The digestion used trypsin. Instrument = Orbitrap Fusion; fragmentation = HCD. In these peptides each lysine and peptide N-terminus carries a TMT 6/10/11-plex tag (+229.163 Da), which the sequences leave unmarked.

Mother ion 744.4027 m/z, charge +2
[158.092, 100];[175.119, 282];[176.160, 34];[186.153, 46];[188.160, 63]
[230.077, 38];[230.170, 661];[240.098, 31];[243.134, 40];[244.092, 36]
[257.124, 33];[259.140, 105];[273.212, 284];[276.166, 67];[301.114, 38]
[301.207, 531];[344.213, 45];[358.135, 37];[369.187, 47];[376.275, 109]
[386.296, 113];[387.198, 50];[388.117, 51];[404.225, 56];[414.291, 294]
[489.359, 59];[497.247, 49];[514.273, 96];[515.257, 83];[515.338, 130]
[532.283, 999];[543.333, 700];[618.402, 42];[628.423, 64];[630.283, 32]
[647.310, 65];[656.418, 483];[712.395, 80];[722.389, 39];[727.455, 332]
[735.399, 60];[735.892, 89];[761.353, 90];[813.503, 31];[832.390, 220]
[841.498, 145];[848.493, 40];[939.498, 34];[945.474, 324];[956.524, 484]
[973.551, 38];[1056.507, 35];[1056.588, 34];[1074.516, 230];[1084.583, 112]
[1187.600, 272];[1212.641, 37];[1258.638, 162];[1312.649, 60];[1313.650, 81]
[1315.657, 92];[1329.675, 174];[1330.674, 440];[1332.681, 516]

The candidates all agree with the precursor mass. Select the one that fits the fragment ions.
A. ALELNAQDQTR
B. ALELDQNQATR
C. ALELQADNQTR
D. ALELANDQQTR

D: ALELANDQQTR. Matched b and y ions by option: 15 for A, 11 for B, 13 for C and 19 for D.

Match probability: 0.99
Annotation:
y1+ +R	175.119
y2+ +T	276.166
y3+ +Q	404.225
y4+ +Q	532.283
y5+ +D	647.310
y6+ +N	761.353
y7+ +A	832.390
y8+ +L	945.474
y9+ +E	1074.516
y10+ +L	1187.600
b1+ +A	301.207
b2+ +L	414.291
b3+ +E	543.333
b4+ +L	656.418
b5+ +A	727.455
b6+ +N	841.498
b7+ +D	956.524
b8+ +Q	1084.583
b9+ +Q	1212.641
y1-NH3+	158.092
y2-NH3+	259.140
y3-NH3+	387.198
y4-H2O+	514.273
y4-NH3+	515.257
y5-NH3+	630.283
y9-H2O+	1056.507
b7-NH3+	939.498
a1+	273.212
a2+	386.296
a3+	515.338
a4+	628.423
a6+	813.503
a8+	1056.588
p-H2O++	735.399
p-NH3++	735.892
internal ND	230.077
internal LE	243.134
internal DQ	244.092
internal QQ	257.124
internal AND	301.114
internal NDQ	358.135
intact tag	230.170